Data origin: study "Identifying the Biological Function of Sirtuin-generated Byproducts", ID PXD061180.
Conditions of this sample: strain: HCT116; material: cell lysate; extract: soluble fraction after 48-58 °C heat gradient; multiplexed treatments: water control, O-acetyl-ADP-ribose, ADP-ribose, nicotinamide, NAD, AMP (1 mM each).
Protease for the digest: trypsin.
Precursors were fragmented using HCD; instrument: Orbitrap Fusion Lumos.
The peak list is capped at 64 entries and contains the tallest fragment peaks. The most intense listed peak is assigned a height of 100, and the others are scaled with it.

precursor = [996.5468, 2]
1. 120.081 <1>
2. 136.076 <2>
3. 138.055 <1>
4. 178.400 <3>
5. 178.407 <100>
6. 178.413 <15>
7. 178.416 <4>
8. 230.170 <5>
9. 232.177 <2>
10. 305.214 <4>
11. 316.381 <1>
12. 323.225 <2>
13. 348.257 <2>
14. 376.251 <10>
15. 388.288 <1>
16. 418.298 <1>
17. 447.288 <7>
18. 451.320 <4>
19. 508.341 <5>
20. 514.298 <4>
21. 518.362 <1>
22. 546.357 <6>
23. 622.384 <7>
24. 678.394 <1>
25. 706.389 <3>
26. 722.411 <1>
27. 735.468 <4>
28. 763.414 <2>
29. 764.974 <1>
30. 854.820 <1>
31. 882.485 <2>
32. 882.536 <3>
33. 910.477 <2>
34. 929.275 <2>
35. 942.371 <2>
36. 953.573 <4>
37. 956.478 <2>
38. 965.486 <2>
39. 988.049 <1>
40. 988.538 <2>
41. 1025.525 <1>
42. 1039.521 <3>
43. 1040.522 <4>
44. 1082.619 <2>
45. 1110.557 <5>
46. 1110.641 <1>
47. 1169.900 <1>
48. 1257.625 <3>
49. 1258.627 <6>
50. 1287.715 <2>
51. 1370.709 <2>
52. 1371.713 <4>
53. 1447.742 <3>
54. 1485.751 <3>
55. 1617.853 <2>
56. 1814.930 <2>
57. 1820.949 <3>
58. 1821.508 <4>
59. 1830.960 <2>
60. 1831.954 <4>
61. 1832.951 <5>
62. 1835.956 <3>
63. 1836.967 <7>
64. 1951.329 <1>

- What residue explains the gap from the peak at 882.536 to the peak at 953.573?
  Difference 71.037, in line with alanine (A) (residue mass 71.037).

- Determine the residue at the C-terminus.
  Lysine (K).

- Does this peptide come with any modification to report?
  Yes. To report: a TMTpro tag on the N-terminus, carbamidomethylation on C4 and a TMTpro tag on K13.

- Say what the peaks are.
  451.320 y1 +K(+304.21), 508.341 y2 +G, 622.384 y3 +N, 735.468 y4 +I, 882.536 y5 +F, 953.573 y6 +A, 1082.619 y7 +E, 376.251 b1 +(+304.21)-A, 447.288 b2 +A, 546.357 b3 +V, 706.389 b4 +C(+57.02), 763.414 b5 +G, 910.477 b6 +F, 1039.521 b7 +E, 1110.557 b8 +A, 1257.625 b9 +F, 1370.709 b10 +I, 348.257 a1, 518.362 a3, 678.394 a4, 882.485 a6, 120.081 immonium F, 305.214 tag ion, 1040.522 b7 13C

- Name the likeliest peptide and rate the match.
  (+304.21)-AAVC(+57.02)GFEAFINGK(+304.21)
Conf.: 99%

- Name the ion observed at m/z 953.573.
  m/z 953.573, ion y6, the last 6 residues (AFINGK), charge 1+.